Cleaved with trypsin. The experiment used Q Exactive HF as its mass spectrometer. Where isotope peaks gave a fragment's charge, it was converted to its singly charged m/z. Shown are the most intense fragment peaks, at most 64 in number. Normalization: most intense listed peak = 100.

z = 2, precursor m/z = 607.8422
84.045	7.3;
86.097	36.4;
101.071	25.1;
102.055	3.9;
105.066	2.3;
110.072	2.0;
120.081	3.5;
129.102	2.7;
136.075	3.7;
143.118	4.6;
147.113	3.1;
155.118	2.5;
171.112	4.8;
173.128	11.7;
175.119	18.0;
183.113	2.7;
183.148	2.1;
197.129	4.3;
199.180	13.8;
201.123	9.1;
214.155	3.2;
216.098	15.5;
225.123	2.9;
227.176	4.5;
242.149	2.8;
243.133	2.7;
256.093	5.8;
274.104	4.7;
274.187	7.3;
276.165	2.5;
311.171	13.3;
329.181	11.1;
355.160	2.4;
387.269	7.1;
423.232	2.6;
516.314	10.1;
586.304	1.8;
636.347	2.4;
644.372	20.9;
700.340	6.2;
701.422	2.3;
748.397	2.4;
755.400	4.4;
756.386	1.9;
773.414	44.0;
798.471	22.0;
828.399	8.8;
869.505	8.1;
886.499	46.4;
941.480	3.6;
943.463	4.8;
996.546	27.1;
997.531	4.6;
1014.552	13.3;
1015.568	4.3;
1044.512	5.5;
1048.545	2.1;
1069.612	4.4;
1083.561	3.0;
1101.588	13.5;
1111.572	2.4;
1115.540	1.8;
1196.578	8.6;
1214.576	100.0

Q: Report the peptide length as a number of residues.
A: Residue count: 10.

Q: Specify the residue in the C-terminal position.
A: Arginine, written R.

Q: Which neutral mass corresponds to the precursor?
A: 1213.670 Da, which is the difference m/z − 1.00728 multiplied by 2.

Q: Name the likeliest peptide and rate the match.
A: {"LSQLEQELVR": "99%"}

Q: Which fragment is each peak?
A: {"175.119": "y1", "274.187": "y2", "387.269": "y3", "516.314": "y4", "644.372": "y5", "773.414": "y6", "886.499": "y7", "1014.552": "y8", "1101.588": "y9", "201.123": "b2", "329.181": "b3", "755.400": "y6-H2O", "756.386": "y6-NH3", "996.546": "y8-H2O", "997.531": "y8-NH3", "183.113": "b2-H2O", "311.171": "b3-H2O", "173.128": "a2", "214.155": "internal QL-CO", "216.098": "internal SQ", "225.123": "internal LE-H2O", "242.149": "internal QL", "243.133": "internal LE", "84.045": "imm(E-H2O)", "86.097": "imm(L/I)", "101.071": "imm(Q)", "102.055": "imm(E)"}

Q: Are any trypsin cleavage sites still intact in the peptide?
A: It has none.

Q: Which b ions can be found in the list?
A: b2 and b3.